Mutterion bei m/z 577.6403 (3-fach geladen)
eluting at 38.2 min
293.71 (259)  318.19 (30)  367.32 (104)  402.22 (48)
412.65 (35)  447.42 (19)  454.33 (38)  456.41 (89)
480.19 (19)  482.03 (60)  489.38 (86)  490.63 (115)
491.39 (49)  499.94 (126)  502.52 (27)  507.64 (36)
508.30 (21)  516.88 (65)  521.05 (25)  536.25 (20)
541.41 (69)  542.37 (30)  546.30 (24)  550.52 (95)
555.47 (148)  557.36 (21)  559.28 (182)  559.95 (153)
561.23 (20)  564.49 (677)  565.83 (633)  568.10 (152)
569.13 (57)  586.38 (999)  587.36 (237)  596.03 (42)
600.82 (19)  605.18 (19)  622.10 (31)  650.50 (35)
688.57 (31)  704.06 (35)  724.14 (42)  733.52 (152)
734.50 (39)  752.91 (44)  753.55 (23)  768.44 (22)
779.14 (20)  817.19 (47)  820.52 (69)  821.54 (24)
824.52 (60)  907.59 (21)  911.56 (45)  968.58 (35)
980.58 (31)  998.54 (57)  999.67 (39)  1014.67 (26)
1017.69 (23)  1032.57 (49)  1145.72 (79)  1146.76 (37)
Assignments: 489.38 y5, 586.38 y6, 293.71 y6(2+), 733.52 y7, 367.32 y7(2+), 820.52 y8, 907.59 y9, 454.33 y9(2+), 596.03 y12(2+), 752.91 y15(2+), 541.41 b5, 753.55 b7, 824.52 b8, 911.56 b9, 456.41 b9(2+), 998.54 b10, 499.94 b10(2+), 1145.72 b11, 779.14 b16(2+), 980.58 b10-H2O, 564.49 b11-H2O(2+), 542.37 b5 iso1, 587.36 y6 iso1, 734.50 y7 iso1, 821.54 y8 iso1, 999.67 b10 iso1, 1146.76 b11 iso1
Sequence: LIKGEPDASSFPSGGIR
Confidence: high, 99%
Other candidates: none
Molecular formula: C76H123N21O25
Monoisotopic mass: 1729.8999 Da
Matched intensity: 59%
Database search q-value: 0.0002
Order not shown by the fragments: K3-E5, P6-D7, S13-I16

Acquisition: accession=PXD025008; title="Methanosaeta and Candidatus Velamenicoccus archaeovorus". Conditions of this sample: run type: fraction series; organism: Methanosaeta and Candidatus Velamenicoccus archaeovorus (enrichment culture); material: cells; medium: methanogenic medium with limonene as carbon source; extract: 10 000 S pellet (10kS cells); fraction: gel slice 01. For digestion, trypsin was used. MS2 spectra: CID, acquired on LTQ Orbitrap Velos. Fragment tolerance: 0.5 m/z.